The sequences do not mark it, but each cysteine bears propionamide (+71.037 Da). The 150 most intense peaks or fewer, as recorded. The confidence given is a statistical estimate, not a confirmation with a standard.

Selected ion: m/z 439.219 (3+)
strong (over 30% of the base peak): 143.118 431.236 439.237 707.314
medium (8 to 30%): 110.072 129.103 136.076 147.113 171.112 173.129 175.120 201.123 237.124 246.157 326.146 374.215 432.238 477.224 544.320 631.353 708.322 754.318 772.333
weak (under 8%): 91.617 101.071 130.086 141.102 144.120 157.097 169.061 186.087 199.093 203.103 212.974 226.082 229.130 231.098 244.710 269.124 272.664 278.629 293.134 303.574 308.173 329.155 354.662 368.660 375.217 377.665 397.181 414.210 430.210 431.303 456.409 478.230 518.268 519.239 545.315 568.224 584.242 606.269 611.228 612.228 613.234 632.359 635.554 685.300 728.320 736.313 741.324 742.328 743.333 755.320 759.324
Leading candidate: VAHM(+15.99)ETSLGQAR, 99%
Theoretical neutral mass: 1314.6350 Da
Cleavages seen: 8 of 11
Protein match: Nestin (NES, A0AAA9SDR8)
Taxon: Bos taurus
Precursor neutral mass: 1314.635 Da
Order not shown by the fragments: V1-A2, M4-T6
Assigned peaks: 101.071 -> imm(Q), 110.072 -> imm(H), 143.118 -> a2, 144.120 -> a2 13C, 171.112 -> b2, 173.129 -> int(SL-CO), 175.120 -> y1, 186.087 -> int(GQ), 201.123 -> int(SL), 203.103 -> int(ET-CO), 229.130 -> y2-NH3, 231.098 -> int(ET), 246.157 -> y2, 272.664 -> y5^2, 308.173 -> b3, 374.215 -> y3, 375.217 -> y3 13C, 377.665 -> b7-H2O^2, 414.210 -> y4-NH3, 431.236 -> y4, 432.238 -> y4 13C, 544.320 -> y5, 631.353 -> y6, 632.359 -> y6 13C, 685.300 -> b6, 754.318 -> b7-H2O, 755.320 -> b7-H2O 13C, 772.333 -> b7

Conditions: The specimen is from Bos taurus. The sample: strain: German Holstein; material: kidney cortex and medulla; medium: total mixed ration, 15% crude protein. Peptides were produced with trypsin as the protease. Mass spectrometer used: Q Exactive HF.